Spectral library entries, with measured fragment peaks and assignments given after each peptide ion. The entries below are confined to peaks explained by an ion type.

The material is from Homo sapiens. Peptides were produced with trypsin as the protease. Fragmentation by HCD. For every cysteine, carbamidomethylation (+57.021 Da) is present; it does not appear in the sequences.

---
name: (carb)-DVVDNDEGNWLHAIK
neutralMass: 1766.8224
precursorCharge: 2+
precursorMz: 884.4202
mz: [1510.7162, 1411.6510, 1394.6370, 1296.6343, 1182.5978, 1067.5718, 938.5175, 581.3773, 468.2946, 444.1732, 357.1769, 331.2341, 329.1818, 322.1890, 314.1714, 260.1975, 258.1088, 230.1135, 215.1030, 209.1029, 199.1438, 187.1076, 171.1496, 159.0404, 147.1128, 131.0459, 130.0865, 129.1026, 110.0718]
intensity: [6, 23, 7, 13, 7, 13, 13, 7, 37, 4, 17, 14, 5, 5, 5, 6, 100, 12, 16, 5, 3, 5, 4, 5, 29, 2, 6, 5, 3]
ann: ["y13", "y12", "y12-NH3", "y11", "y10", "y9", "y8", "y5", "y4", "int(VDND)", "b3", "y3", "a3", "int(LHA)", "int(VVD)", "y2", "b2", "a2", "int(VD)", "int(HA)", "int(VV)", "int(VD-CO)", "int(VV-CO)", "b1", "y1", "a1", "y1-NH3", "y1-H2O", "imm. H"]
Estimated confidence: 99%

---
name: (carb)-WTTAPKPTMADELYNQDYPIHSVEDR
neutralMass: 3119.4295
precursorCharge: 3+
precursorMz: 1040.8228
mz: [1003.4547, 952.4849, 855.4324, 742.3488, 645.2531, 626.3336, 605.2892, 558.2786, 521.1989, 518.2563, 516.2133, 503.2232, 485.2143, 476.7456, 432.1877, 419.1882, 414.1770, 371.6776, 358.1360, 331.1403, 313.1294, 297.1924, 290.1461, 278.1139, 245.0768, 244.0928, 243.1085, 230.0923, 226.1550, 202.0976, 175.1190, 159.0917, 136.0758]
intensity: [6, 100, 12, 45, 6, 7, 52, 15, 8, 13, 9, 7, 36, 23, 8, 14, 44, 24, 14, 15, 12, 6, 22, 9, 6, 6, 6, 23, 52, 8, 32, 14, 46]
ann: ["b17++", "y8", "y7", "y6", "int(PTMADE)", "int(PKPTMA)", "y5", "y9++", "int(YNQD)", "y4", "int(PTMAD)", "b4", "b4-H2O", "y8++", "b3", "y3", "b3-H2O", "y6++", "int(NQD)", "b2", "b2-H2O", "int(APK)", "y2", "int(YN)", "int(DE)", "int(QD)", "int(NQ)", "b1", "int(PK)", "a1", "y1", "imm. W", "imm. Y"]
Estimated confidence: 99%